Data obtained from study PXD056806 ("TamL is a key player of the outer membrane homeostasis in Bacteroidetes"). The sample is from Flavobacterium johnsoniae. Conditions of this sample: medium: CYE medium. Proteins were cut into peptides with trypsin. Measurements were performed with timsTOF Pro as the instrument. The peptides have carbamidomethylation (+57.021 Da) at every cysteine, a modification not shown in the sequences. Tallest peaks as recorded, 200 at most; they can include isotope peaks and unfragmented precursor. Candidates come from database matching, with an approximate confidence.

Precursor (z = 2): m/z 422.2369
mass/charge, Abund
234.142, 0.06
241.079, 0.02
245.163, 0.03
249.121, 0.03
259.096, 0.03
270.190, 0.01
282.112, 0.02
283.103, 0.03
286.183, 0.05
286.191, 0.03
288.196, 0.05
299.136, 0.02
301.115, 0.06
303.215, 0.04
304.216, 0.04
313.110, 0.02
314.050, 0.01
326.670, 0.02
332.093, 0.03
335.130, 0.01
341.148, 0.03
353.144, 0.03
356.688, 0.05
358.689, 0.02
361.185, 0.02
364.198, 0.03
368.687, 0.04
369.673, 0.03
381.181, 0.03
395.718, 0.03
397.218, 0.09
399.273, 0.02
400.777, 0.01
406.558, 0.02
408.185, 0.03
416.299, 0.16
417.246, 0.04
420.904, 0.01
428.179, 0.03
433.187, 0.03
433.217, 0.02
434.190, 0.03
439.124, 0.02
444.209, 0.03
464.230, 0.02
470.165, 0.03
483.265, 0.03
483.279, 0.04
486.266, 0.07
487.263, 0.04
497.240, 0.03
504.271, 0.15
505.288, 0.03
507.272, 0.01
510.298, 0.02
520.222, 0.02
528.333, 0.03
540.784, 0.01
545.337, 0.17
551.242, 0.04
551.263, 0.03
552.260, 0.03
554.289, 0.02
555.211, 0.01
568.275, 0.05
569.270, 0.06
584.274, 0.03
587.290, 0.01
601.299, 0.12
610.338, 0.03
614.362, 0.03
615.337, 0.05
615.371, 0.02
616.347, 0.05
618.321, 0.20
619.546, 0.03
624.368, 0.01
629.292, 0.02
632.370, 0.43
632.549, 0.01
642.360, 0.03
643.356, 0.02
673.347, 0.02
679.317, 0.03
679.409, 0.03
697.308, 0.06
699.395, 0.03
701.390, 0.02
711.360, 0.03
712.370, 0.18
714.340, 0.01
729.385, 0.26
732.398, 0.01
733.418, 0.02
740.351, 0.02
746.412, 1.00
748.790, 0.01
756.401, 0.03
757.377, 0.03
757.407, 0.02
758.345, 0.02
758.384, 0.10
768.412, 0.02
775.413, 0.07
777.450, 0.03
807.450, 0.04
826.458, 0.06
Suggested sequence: PNSELRK [98%]
Chemical formula: C35H62N12O12
Precursor mass error: -2.1 ppm
Backbone bonds with an ion: 5 of 6
Source protein: SusC-like TonB-dependent receptor (Fjoh_0403, A5FMY7)
Residues: 392-398
Peptide ends: one end was not made by the enzyme
Residues whose order the peaks leave open: R6-K7
Annotation:
mz,ion
303.215,y(2)
416.299,y(3)
545.337,y(4)
632.370,y(5)
746.412,y(6)
299.136,b(3)
428.179,b(4)
286.191,y(2)-NH3
399.273,y(3)-NH3
614.362,y(5)-H2O
615.337,y(5)-NH3
729.385,y(6)-NH3
282.112,b(3)-NH3
444.209,internal NSEL
486.266,internal SELR